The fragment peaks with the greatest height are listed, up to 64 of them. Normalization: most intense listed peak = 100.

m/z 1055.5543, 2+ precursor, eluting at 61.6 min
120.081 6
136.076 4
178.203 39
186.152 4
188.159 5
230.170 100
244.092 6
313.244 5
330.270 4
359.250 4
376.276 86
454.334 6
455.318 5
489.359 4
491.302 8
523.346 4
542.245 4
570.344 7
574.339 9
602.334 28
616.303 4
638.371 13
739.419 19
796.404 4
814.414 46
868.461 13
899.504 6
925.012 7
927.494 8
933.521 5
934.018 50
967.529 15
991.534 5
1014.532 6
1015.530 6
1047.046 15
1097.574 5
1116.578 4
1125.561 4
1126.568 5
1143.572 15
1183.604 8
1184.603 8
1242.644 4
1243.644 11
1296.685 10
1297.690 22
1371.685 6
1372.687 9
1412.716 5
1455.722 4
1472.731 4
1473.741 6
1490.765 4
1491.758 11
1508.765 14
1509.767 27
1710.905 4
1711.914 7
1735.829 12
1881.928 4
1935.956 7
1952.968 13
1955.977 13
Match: (ac)-SDK(tmt)PDLSEVETFDK(tmt)
Confidence: 0.99
PTMs: acetylation on the N-terminus, a TMT 6/10/11-plex tag on K3 and a TMT 6/10/11-plex tag on K14; Cleavages seen: 11 of 13
Marked peaks: 376.276 [y1]; 491.302 [y2]; 638.371 [y3]; 739.419 [y4]; 868.461 [y5]; 967.529 [y6]; 1183.604 [y8]; 1296.685 [y9]; 1508.765 [y11]; 933.521 [y12 2+]; 602.334 [b3]; 814.414 [b5]; 927.494 [b6]; 1014.532 [b7]; 1143.572 [b8]; 1242.644 [b9]; 1371.685 [b10]; 1472.731 [b11]; 359.250 [y1-NH3]; 1490.765 [y11-H2O]; 796.404 [b5-H2O]; 1125.561 [b8-H2O]; 574.339 [a3]; 899.504 [a6]; 1047.046 [prec-NH3 2+]; 455.318 [internal K(tmt)P]; 542.245 [internal PDLSE]; 570.344 [internal DK(tmt)P]; 120.081 [imm F]; 230.170 [tag ion]; 1015.530 [b7 isotope]; 1126.568 [b8-H2O isotope]; 1184.603 [y8 isotope]; 1372.687 [b10 isotope]; 1473.741 [b11 isotope]

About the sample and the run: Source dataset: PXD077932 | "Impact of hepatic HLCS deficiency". The specimen is from Mus musculus. The sample: run type: fraction series; material: liver; genotype: Hlcs floxed; time: 24 h fasted; tmt mix: eGFP-injected control and iCre-injected Hlcs liver knockout; fraction: 19. For digestion, trypsin was used. For these measurements the instrument was Orbitrap Fusion Lumos and fragmentation was done by HCD.